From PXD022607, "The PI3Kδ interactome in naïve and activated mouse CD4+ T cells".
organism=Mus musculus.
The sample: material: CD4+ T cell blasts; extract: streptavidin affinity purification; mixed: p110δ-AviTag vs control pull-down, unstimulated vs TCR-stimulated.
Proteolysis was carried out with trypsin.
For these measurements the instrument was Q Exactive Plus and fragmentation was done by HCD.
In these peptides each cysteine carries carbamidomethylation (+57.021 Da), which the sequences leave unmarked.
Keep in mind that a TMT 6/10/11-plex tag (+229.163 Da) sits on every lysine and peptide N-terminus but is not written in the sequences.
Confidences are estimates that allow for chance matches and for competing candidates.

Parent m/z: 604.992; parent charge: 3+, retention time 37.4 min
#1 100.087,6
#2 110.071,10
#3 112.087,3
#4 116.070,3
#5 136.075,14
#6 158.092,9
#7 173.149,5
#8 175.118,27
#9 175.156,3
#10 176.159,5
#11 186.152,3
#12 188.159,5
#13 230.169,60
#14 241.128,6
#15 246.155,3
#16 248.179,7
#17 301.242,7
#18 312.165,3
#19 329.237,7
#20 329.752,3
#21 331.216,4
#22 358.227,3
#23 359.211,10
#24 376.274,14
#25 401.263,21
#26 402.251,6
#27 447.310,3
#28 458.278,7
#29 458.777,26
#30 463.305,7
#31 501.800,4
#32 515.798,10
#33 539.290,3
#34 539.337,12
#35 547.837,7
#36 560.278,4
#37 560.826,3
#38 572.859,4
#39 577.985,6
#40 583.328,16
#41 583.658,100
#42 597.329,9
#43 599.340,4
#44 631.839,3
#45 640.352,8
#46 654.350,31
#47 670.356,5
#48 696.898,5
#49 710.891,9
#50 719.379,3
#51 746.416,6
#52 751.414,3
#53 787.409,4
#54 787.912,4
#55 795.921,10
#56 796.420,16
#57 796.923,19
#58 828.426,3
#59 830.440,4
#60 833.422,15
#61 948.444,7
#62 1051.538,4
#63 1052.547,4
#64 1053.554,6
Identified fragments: y1 +R (175.118), b1 +V (329.237), b3++ +KD (401.263), b4++ +D (458.777), b5++ +N (515.798), b6++ +Y (597.329), b7++ +N (654.350), b8++ +L (710.891), b9++ +A (746.416), y1-NH3 (158.092), y6-CH4SO (719.379), y7-CH4SO (833.422), y8-CH4SO (948.444), a1 (301.242), prec-CH4SO+++ (583.658), imm R-NH3 (112.087), imm Y (136.075), intact tag (230.169)
Possible identities:
1. VKDDNYNLAM(ox)R, probability 99%
Modifications: oxidation on M10
Chemical formula: C72[13C]8H131N19[15N]2O24S
Explained intensity: 57%
Backbone bonds with an ion: 9 of 10
Organism: Mus musculus
Measured neutral mass: 1811.954 Da